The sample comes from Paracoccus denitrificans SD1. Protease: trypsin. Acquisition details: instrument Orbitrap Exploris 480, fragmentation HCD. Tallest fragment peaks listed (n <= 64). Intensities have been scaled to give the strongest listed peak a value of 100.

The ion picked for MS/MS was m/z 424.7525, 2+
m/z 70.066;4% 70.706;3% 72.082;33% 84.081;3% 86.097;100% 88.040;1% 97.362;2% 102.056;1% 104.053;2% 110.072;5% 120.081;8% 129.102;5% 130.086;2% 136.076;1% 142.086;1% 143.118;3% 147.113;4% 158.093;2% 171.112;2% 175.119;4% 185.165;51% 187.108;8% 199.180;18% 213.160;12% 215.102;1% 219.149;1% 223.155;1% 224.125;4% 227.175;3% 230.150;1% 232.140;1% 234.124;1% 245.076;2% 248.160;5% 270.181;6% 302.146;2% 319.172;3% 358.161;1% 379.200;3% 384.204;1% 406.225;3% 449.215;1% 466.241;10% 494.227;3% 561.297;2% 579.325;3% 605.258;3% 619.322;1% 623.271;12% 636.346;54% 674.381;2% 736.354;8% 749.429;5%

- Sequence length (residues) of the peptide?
  Residues: 8.

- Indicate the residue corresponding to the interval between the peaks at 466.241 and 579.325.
  It works out to 113.084, which fits leucine or isoleucine (L/I) (residue mass 113.084).

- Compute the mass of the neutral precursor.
  847.490 Da = 2 × (m/z − 1.00728).

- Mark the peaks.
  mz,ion
175.119,y1 +R
232.140,y2 +G
319.172,y3 +S
466.241,y4 +F
579.325,y5 +L
636.346,y6 +G
749.429,y7 +I
213.160,b2 +VI
270.181,b3 +G
674.381,b7
158.093,y1-NH3
302.146,y3-NH3
449.215,y4-NH3
619.322,y6-NH3
185.165,a2
143.118,internal IG-CO
171.112,internal IG
72.082,immonium V
86.097,immonium L/I
120.081,immonium F

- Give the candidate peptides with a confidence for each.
  VIGLFSGR
Estimated probability: 0.99

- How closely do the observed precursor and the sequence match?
  We calculate m/z 424.7531, so the error is -1.3 ppm.

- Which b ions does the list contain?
  b2, b3 and b7.

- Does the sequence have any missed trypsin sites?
  Missed sites: 0.

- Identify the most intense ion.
  The peak at m/z 86.097 is the ion immonium L/I, which here means the immonium ion of leucine or isoleucine.